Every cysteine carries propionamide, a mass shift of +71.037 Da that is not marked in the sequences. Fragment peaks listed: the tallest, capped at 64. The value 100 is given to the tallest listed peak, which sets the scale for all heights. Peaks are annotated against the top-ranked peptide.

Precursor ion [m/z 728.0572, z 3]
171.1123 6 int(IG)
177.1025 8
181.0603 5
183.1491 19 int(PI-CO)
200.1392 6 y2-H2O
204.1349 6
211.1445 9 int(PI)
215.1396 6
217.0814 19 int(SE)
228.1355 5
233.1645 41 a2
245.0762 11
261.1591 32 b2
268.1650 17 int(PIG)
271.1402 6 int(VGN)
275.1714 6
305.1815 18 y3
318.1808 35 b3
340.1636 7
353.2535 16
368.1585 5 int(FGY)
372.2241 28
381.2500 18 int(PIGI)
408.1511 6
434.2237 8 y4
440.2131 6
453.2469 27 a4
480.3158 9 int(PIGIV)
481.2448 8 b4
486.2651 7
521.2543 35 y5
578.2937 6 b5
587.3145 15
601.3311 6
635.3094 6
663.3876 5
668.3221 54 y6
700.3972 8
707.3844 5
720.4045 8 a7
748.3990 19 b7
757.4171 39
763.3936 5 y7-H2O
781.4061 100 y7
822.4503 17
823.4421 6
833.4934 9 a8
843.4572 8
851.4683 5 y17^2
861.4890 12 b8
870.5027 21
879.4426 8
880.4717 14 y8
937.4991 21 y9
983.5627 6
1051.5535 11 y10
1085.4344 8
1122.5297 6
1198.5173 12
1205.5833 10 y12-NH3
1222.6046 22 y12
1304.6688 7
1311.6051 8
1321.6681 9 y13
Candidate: IFGYPIGIVGNNGVLFSESAK (0.99)
Modified residues: none; Elemental formula: C102H156N24O29; Precursor mass error: +1.3 ppm; Cleavages seen: 15 of 20; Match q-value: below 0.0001; Protein: Methylcrotonoyl-CoA carboxylase beta chain, mitochondrial (MCCC2, E1BPP6); Species: Bos taurus; Residues the ladder does not order: I1-F2, I6-G7, G10-N11, S19-K21
Probably mixed in: DEGWLAEHM[Oxidation]LILGITNPAGK (3+), giving 204.1349 (y2), 245.0762 (b2), 275.1714 (y3), 372.2241 (y4), 486.2651 (y5), 587.3145 (y6), 700.3972 (y7), 757.4171 (y8), 870.5027 (y9), 1085.4344 (b9), 1198.5173 (b10), 1311.6051 (b11)

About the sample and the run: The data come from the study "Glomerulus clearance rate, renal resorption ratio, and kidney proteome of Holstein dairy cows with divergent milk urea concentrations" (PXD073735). The biological material was derived from Bos taurus. Experimental condition: strain: German Holstein; material: kidney cortex and medulla; medium: total mixed ration, 15% crude protein. The peptides result from digestion with trypsin. The mass spectrometer was Q Exactive HF.